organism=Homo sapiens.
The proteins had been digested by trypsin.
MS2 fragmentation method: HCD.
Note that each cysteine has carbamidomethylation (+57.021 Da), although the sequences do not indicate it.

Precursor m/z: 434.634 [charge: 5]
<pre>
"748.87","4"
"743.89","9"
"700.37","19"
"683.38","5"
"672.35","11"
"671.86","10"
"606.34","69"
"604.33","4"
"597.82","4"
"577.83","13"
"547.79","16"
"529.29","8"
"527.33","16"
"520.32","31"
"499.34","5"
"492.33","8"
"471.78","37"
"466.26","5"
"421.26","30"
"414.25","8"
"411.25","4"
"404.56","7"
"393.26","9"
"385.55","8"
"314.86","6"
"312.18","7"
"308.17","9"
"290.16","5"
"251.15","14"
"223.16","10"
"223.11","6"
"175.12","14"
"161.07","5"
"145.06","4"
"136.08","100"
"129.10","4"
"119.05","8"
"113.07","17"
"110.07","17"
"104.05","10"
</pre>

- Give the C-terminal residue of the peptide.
  Arginine, written R.

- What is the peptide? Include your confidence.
  HIGLVYSGMGPDYRVLVHR
Match confidence: confident

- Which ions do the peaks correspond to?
  104.05 M immonium, 110.07 H immonium, 136.08 Y immonium, 145.06 int SG, 175.12 y(1), 223.16 a(2), 251.15 b(2), 290.16 b(3)-H2O, 308.17 b(3), 312.18 y(2), 314.86 y(7)+++, 385.55 y(9)+++, 393.26 a(4), 404.56 y(10)+++, 411.25 y(3), 421.26 b(4), 471.78 y(7)++, 492.33 a(5), 520.32 b(5), 529.29 y(8)++, 577.83 y(9)++, 597.82 y(10)-NH3++, 606.34 y(10)++, 671.86 y(11)++, 672.35 y(11)++ isotope, 683.38 b(6), 700.37 y(12)++, 743.89 y(13)++

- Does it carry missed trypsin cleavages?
  No cut occurred after R14, so the count is 1.

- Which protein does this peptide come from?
  Proteasome subunit alpha type-2 (PSMA2, P25787), residues 71 to 89.